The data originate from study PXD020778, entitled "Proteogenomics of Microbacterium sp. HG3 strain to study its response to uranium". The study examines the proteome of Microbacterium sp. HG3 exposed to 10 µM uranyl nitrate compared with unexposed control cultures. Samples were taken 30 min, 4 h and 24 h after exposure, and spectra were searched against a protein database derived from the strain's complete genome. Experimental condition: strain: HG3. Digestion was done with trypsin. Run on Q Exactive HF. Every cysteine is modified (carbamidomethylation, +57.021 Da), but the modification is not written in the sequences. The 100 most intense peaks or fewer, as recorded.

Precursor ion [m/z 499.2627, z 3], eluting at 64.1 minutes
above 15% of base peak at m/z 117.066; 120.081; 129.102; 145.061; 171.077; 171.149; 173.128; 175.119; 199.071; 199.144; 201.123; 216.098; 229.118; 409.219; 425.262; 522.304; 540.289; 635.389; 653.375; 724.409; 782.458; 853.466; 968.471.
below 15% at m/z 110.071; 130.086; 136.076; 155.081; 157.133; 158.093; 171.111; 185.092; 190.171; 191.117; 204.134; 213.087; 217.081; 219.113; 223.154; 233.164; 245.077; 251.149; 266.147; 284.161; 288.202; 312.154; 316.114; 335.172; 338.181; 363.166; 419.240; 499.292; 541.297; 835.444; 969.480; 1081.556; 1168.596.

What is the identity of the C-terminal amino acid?
Arginine, R.

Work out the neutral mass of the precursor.
The expression (m/z − 1.00728) × 3 evaluates to 1494.766 Da.

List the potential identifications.
VVESLDEALDHIR
Match confidence: 0.99
Other contenders: -

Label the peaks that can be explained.
y1 = 175.12, y2 = 288.20, y3 = 425.26, y4 = 540.29, y5 = 653.38, y6 = 724.41, y8 = 968.47, y9 = 1081.56, y10 = 1168.60, b2 = 199.14, y1-NH3 = 158.09, y7-H2O = 835.44, a2 = 171.15, internal DEA = 316.11, H immonium = 110.07, y4 iso1 = 541.30, y8 iso1 = 969.48

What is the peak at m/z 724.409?
What appears at m/z 724.409 is y6, namely the last 6 residues (ALDHIR), charge 1+.